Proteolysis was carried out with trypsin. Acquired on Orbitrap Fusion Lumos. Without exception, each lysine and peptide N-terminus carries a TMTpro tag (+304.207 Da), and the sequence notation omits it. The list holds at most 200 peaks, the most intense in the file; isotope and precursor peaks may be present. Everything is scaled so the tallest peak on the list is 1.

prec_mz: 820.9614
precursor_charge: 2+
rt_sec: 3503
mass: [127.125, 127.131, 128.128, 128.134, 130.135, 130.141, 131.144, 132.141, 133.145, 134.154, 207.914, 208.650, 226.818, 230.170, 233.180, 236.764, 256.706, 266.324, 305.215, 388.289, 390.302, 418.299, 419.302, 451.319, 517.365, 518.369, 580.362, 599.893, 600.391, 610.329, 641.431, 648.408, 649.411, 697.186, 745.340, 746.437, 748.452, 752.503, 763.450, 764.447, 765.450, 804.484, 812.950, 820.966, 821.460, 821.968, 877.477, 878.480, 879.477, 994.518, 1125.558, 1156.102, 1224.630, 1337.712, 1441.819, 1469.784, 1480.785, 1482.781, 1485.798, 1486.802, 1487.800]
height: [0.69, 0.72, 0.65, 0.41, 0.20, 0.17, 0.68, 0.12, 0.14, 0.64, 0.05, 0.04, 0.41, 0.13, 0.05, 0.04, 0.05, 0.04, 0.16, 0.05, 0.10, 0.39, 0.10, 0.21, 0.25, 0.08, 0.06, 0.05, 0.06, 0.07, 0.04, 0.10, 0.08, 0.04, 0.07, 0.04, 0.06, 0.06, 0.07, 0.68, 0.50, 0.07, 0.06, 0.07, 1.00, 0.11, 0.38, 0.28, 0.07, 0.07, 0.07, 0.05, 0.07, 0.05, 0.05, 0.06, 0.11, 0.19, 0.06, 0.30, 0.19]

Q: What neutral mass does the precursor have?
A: Result 1639.908 Da; calc: (m/z − 1.00728) × 2.

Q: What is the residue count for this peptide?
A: Residues: 9.

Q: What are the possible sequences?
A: LVMNDPSEK
Conf.: 0.99
Alternative assignments: -

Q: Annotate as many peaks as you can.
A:
127.131: reporter ion
127.125: reporter ion
764.447: y4
131.144: reporter ion
128.128: reporter ion
134.154: reporter ion
765.450: y4+i
128.134: reporter ion
418.299: b1
877.477: b5
878.480: b5+i
517.365: b2
451.319: y1
130.135: reporter ion
130.141: reporter ion
305.215: intact tag
133.145: reporter ion
132.141: reporter ion
648.408: b3
419.302: b1+i
390.302: a1
649.411: b3+i
518.369: b2+i
820.966: precursor(2+)
879.477: b5+2i
580.362: y2
746.437: y4-18